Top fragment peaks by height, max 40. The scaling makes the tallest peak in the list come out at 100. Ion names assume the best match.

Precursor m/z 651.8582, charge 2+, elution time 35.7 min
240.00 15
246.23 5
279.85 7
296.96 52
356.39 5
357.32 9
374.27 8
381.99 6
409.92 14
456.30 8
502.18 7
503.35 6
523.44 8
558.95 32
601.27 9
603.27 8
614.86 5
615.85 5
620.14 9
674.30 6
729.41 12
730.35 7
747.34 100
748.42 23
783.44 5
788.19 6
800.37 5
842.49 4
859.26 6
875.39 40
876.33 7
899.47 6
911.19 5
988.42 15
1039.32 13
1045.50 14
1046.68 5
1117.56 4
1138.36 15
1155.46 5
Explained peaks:
246.23  y2
747.34  y6
875.39  y7
988.42  y8
1045.50  y9
523.44  y9++
558.95  y10++
800.37  b7
729.41  y6-H2O
240.00  b2-H2O
296.96  b3-H2O
783.44  b7-NH3
1039.32  b9-H2O
1138.36  b10-H2O
374.27  y3 or y6++
748.42  y6 13C
876.33  y7 13C
1046.68  y9 13C
Interpretation: [+57.0215]-EAGLKPFEQVK - 0.50; E[+57.0215]AGLKPFEQVK - 0.40
Localization is not certain.
Protein's organism: Mus musculus

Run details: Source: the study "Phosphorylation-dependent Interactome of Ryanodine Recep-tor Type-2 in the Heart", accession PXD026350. The sample under study is from Mus musculus. Recorded for this sample: material: heart ventricle lysate. Proteolysis was carried out with trypsin. Which instrument and fragmentation? LTQ Orbitrap Discovery and CID. MS2 resolution: low (0.5 m/z tolerance).